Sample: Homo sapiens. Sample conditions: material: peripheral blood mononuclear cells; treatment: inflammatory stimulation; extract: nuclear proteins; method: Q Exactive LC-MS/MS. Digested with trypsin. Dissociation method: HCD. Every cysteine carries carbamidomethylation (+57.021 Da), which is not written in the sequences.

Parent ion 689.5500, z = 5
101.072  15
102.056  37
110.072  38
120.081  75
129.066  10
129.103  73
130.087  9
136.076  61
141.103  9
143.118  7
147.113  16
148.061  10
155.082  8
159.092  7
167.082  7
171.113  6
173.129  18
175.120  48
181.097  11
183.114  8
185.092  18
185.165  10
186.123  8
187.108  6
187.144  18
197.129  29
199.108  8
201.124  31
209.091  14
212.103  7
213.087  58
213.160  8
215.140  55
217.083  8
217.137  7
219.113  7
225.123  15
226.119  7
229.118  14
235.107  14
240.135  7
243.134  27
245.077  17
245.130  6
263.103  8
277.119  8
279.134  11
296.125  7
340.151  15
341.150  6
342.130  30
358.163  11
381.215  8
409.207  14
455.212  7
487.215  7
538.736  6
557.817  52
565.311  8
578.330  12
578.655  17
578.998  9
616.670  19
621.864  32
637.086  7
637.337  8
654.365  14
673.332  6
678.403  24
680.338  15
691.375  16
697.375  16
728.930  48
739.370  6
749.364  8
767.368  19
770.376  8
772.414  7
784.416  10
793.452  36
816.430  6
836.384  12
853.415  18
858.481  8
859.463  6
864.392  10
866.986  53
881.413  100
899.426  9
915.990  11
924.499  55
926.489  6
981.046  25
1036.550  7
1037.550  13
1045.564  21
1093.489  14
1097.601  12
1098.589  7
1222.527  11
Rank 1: EPSLRDSNPDEIEIDFETLKPTTLRELER isolated at M+1
ID confidence: 0.90
Not ruled out: none in contention
PTMs: none
Calculated monoisotopic mass: 3441.7264 Da
Intensity explained: 69%
Bond coverage: 12 of 28
Protein: Bromodomain-containing protein 3 (BRD3, Q15059)
Neutral mass: 3442.714 Da (M+1 peak)
Stretches of unproven order: E1-N8, D10-I12, P21-E28
Explained peaks:
881.413  b8-H2O+
120.081  Imm-F
213.087  internal PD
924.499  y15++
215.140  internal TL
866.986  y14++
557.817  y9++
175.120  y1+
728.930  y12++
102.056  a1+
793.452  y13++
621.864  y10++
201.124  internal SL
342.130  internal PDE
197.129  internal TL-H2O
243.134  internal EI
981.046  y16++
678.403  y11++
1045.564  y17++
767.368  b7-H2O+
616.670  y15+++
187.144  internal TL-CO
185.092  internal PS
173.129  internal SL-CO
245.077  internal DE
697.375  y17+++
340.151  internal DEI-H2O
680.338  b6-H2O+
225.123  internal EI-H2O
409.207  b4-H2O+
1093.489  b10-H2O+
229.118  internal ID
209.091  b2-H2O+
654.365  y16+++
235.107  internal DF-CO
1097.601  y9-NH3+
578.330  y14+++
915.990  y15-NH3++
1222.527  b11-H2O+
358.163  internal DEI
899.426  b8+
217.083  internal DE-CO
199.108  a2+
277.119  internal FE
183.114  internal SL-H2O
263.103  internal DF
565.311  b5-H2O+
455.212  internal PDEI
1036.550  y17-H2O++
212.103  internal NP
296.125  b3-H2O+
167.082  internal PS-H2O
816.430  y20+++